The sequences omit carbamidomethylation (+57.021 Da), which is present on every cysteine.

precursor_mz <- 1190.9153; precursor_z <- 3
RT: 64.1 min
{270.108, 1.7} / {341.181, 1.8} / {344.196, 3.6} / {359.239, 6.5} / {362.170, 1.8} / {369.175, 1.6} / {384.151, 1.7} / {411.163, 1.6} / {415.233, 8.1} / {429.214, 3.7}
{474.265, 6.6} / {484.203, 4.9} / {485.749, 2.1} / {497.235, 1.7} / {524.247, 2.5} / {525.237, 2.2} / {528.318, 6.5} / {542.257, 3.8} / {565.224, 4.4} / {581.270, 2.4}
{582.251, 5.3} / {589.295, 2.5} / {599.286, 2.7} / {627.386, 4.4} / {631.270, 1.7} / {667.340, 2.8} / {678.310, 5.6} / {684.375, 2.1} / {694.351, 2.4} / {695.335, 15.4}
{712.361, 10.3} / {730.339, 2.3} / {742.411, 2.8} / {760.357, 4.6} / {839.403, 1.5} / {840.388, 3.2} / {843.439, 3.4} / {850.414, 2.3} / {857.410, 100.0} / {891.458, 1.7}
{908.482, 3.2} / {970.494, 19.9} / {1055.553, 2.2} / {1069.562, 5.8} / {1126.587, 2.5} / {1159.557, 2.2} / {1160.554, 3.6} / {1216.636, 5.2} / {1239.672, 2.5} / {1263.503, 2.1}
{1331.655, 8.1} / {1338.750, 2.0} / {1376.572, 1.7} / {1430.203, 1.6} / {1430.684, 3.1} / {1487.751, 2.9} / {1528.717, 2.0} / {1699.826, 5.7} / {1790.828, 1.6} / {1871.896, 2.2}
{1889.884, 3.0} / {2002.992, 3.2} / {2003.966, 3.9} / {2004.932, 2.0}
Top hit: EANNLGIPVFAIVDTN[Deamidated]SDPDGVDFVIPGNDDAIR [0.90]
PTMs: deamidation on N16
Chemical formula: C156H240N40O56
Calculated monoisotopic mass: 3569.7162 Da
Error: +2.2 ppm
Explained intensity: 83%
Observed mass: 3569.724 Da
Residues the ladder does not order: E1-L5, G6-I7, P8-V9, D14-D18, P19-D20, G21-V22, G28-N29, A32-R34
Annotated peaks:
internal-PDG	270.108
internal-PVF	344.196
y3	359.239
internal-VDF	362.170
internal-PDGV	369.175
internal-PGND	384.151
b4-H2O	411.163
internal-PVFA	415.233
y8²⁺	429.214
y4	474.265
internal-PDGVD	484.203
y9²⁺	485.749
b5-H2O	524.247
b5-NH3	525.237
internal-PVFAI	528.318
b5	542.257
b6-H2O	581.270
b6-NH3	582.251
y5	589.295
internal-PVFAIV	627.386
internal-PDGVDF	631.270
b7-H2O	694.351
b7-NH3	695.335
b7	712.361
y7	760.357
y8-H2O	839.403
y8-NH3	840.388
y16²⁺	850.414
y8	857.410
b9-NH3	891.458
b9	908.482
y9	970.494
b10	1055.553
y10	1069.562
b11	1126.587
y11	1216.636
b12	1239.672
y12	1331.655
b13	1338.750
y27²⁺	1430.203
y14	1487.751
y16	1699.826
b18	1871.896

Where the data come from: Conditions of this sample: method: data-dependent acquisition. Proteins were cut into peptides with trypsin. Spectra were acquired by HCD fragmentation.